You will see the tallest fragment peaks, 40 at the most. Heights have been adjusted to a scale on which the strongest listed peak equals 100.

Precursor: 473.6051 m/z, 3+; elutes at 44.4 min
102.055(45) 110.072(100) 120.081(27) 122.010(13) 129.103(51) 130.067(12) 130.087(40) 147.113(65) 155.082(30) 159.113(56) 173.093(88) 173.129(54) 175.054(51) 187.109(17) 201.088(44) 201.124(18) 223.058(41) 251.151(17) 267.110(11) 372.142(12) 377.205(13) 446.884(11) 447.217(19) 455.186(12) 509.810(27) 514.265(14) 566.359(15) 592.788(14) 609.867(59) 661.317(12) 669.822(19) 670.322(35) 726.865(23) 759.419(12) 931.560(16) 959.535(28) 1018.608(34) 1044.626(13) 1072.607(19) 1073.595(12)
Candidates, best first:
#1 AESLSSIRPAFIK (probable, 90%)
Mods: none
Chemical formula: C64H107N17O19
Monoisotopic mass: 1417.7929 Da
Share of listed intensity explained: 40%
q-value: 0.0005
Species: Saccharomyces cerevisiae
Precursor neutral mass: 1417.793 Da
Residues the ladder does not order: A1-E2, S3-L4, S5-I12
Ions assigned: 102.055 [Imm-E]; 120.081 [Imm-F]; 129.103 [y1-H2O]; 130.087 [y1-NH3]; 147.113 [y1]; 173.093 [a2]; 201.088 [b2]; 509.810 [y9²⁺]; 609.867 [y11²⁺]; 1018.608 [y9]

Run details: Origin (species): Saccharomyces cerevisiae. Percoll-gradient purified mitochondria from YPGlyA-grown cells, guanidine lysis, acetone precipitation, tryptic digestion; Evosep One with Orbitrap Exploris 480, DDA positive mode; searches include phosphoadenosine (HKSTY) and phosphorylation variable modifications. Proteins were subjected to digestion with trypsin.